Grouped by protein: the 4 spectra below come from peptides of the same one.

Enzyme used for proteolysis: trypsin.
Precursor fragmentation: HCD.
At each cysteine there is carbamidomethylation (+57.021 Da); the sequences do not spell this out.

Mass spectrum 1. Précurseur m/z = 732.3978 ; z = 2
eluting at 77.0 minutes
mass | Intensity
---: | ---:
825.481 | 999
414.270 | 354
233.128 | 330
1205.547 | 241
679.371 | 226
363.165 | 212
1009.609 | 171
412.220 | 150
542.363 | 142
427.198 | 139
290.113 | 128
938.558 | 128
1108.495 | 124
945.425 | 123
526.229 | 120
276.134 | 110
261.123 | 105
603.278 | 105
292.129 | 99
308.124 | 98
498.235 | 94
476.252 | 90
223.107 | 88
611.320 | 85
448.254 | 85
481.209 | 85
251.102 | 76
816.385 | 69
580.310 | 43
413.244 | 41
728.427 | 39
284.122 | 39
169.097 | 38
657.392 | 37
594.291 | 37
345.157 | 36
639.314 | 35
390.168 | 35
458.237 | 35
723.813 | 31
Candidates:
1) YSGFALPADKPAVK, probability 99%
Peak assignments:
414.27 y4
542.36 y5
657.39 y6
728.43 y7
825.48 y8
413.24 y8²⁺
938.56 y9
1009.61 y10
251.10 b2
308.12 b3
526.23 b5
639.31 b6
290.11 b3-H2O
223.11 a2
498.24 a5
611.32 a6
169.10 int(PA)
276.13 int(GFA)
284.12 int(PAD)
292.13 int(SGF)
363.17 int(SGFA)
412.22 int(PADK)
580.31 int(PADKPA)

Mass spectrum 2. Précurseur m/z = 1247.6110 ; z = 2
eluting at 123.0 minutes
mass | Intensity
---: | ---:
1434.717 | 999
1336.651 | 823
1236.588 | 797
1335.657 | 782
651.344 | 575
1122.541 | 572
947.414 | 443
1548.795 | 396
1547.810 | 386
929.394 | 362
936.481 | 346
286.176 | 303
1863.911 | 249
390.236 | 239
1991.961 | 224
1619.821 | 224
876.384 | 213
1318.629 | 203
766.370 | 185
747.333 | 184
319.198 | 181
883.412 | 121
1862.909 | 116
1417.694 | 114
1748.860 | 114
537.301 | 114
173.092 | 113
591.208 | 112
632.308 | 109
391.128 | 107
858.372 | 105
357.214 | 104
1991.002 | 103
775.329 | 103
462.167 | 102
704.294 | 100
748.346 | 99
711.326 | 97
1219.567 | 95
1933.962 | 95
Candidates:
1) TALAM(ox)GADEAIVVNGEGLDNFATAK, probability 99%
Peak assignments:
319.20 y3
390.24 y4
537.30 y5
651.34 y6
766.37 y7
936.48 y9
1122.54 y11
1236.59 y12
1335.66 y13
1434.72 y14
1547.81 y15
1862.91 y18
1933.96 y19
173.09 b2
286.18 b3
357.21 b4
632.31 b7
747.33 b8
876.38 b9
947.41 b10
1219.57 y12-NH3
1318.63 y13-NH3
1417.69 y14-NH3
858.37 b9-H2O
883.41 b10-CH4SO
929.39 b10-H2O
391.13 int(M(ox)GAD)
1336.65 y13 iso1
1863.91 y18 iso1

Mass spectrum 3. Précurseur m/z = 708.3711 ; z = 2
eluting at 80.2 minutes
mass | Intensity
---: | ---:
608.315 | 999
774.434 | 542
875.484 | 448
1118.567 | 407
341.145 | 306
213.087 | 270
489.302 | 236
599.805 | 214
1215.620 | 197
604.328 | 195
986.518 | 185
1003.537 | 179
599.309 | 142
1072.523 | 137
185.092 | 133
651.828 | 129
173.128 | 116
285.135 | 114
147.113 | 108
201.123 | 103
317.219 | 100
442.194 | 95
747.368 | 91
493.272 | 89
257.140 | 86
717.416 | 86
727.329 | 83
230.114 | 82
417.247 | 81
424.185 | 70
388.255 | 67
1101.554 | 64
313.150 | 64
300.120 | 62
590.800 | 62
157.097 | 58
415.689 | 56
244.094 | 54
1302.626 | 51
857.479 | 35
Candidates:
1) ISPDQTGIDTAGIK, probability 99%
Peak assignments:
147.11 y1
317.22 y3
388.26 y4
489.30 y5
604.33 y6
717.42 y7
774.43 y8
875.48 y9
1003.54 y10
1118.57 y11
1215.62 y12
608.32 y12²⁺
651.83 y13²⁺
201.12 b2
857.48 y9-H2O
986.52 y10-NH3
493.27 y10-H2O²⁺
1101.55 y11-NH3
599.31 y12-H2O²⁺
599.81 y12-NH3²⁺
173.13 a2
157.10 int(SP-CO)
185.09 int(SP)
213.09 int(PD)
230.11 int(QT)
244.09 int(DQ)
300.12 int(SPD)
341.15 int(PDQ)
442.19 int(PDQT)

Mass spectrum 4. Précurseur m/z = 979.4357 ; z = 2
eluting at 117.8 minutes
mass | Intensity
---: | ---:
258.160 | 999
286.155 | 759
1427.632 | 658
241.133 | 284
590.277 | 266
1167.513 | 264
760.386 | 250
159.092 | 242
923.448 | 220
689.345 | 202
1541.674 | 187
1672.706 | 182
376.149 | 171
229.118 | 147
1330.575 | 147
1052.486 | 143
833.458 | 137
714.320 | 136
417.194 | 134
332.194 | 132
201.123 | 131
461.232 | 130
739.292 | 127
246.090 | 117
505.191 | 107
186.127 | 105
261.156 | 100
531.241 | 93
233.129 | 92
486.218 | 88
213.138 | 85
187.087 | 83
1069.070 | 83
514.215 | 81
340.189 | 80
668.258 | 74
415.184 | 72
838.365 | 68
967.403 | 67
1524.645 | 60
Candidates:
1) WVMNPYDEYAVEEANK, probability 99%
Peak assignments:
261.16 y2
332.19 y3
461.23 y4
590.28 y5
689.35 y6
760.39 y7
923.45 y8
1052.49 y9
1167.51 y10
1330.58 y11
1427.63 y12
714.32 y12²⁺
1541.67 y13
1672.71 y14
286.16 b2
417.19 b3
531.24 b4
1524.65 y13-NH3
514.22 b4-NH3
258.16 a2
201.12 int(VE-CO)
229.12 int(VE)
246.09 int(MN)
376.15 int(PYD)
505.19 int(PYDE)
668.26 int(PYDEY)
739.29 int(PYDEYA)
159.09 immonium W

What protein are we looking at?
Electron transfer flavoprotein subunit beta (B9G79_00050, A0A1Z3N3K9, Bdellovibrio bacteriovorus).

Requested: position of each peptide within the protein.
ISPDQTGIDTAGIK (19-32), WVMNPYDEYAVEEANK (33-48), TALAMGADEAIVVNGEGLDNFATAK (75-99), YSGFALPADKPAVK (220-233).

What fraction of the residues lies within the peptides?
They cover 69 of 257 residues (27%).